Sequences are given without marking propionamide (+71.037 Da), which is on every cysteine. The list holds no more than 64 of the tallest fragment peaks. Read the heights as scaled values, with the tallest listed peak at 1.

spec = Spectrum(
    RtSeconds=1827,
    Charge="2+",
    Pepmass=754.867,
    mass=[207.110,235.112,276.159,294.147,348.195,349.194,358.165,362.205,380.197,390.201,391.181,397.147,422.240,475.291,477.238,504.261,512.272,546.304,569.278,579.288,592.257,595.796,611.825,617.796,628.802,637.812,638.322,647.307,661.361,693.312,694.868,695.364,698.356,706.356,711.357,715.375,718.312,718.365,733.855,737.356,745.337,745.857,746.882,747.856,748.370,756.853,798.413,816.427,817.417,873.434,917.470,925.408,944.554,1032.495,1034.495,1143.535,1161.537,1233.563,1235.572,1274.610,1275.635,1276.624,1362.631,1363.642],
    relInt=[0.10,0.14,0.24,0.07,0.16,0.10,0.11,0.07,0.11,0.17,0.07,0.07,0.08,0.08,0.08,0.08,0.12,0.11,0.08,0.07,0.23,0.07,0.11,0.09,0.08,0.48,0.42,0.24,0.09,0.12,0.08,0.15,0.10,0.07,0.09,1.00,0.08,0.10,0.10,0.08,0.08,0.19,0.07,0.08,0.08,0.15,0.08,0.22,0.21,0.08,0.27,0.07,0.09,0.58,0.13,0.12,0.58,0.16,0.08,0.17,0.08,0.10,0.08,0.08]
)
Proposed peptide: SFLEDTTPARDEK
Confidence in the match: 99%
Modified residues: none
Molecular formula: C64H101N17O25
Intensity explained: 57%
Bond coverage: 10 of 12
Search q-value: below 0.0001
Protein: Rab-like protein 6 (RABL6, Q3YEC7)
Species: Homo sapiens
Precursor neutral mass: 1507.719 Da
Peak identities: 207.110: a2, 235.112: b2, 276.159: y2, 348.195: b3, 390.201: FLE internal, 391.181: y3, 477.238: b4, 592.257: b5, 628.802: y11-H2O++, 637.812: y11++, 693.312: b6, 698.356: y6-NH3, 711.357: y12++, 715.375: y6, 745.857: p-H2O++, 798.413: y7-H2O, 816.427: y7, 917.470: y8, 1032.495: y9, 1143.535: y10-H2O, 1161.537: y10, 1233.563: b11, 1274.610: y11, 1362.631: b12, 1363.642: b12 iso1

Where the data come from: The sample analysed here came from Homo sapiens. The sample: material: cerebral cortex; clinical group: Alzheimer disease; extract: sarkosyl-insoluble fraction. Proteins were cut into peptides with trypsin. The experiment used timsTOF Pro as its mass spectrometer.